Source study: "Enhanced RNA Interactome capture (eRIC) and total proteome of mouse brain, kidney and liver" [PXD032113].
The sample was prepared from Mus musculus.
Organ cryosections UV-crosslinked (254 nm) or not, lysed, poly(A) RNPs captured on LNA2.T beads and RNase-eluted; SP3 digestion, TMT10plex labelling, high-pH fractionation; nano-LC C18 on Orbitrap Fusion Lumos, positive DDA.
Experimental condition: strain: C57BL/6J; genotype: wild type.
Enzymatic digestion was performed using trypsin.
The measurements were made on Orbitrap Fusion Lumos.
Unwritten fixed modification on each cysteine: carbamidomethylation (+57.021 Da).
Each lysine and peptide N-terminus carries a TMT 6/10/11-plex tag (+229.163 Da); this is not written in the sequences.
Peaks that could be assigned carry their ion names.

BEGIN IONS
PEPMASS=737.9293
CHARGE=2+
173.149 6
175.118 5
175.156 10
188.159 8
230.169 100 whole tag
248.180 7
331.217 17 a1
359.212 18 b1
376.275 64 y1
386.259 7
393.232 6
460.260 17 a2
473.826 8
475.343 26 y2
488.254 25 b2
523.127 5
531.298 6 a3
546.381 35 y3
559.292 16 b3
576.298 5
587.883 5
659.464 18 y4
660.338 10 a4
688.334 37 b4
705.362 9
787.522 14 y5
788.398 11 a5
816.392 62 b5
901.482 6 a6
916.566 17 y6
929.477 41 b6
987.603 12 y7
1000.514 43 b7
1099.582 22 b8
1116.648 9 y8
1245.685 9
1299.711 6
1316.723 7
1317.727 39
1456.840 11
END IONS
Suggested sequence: EEAEQLAVK
Certainty: 99%
Mods: only the fixed ones | Chemical formula: C59[13C]8H113N13[15N]2O21 | Theoretical neutral mass: 1473.8445 Da | Error: -0.3 ppm | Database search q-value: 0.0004 | Protein: Nesprin-1 (Syne1, Q6ZWR6) | Species: Mus musculus | Measured neutral mass: 1473.844 Da | Stretches of unproven order: none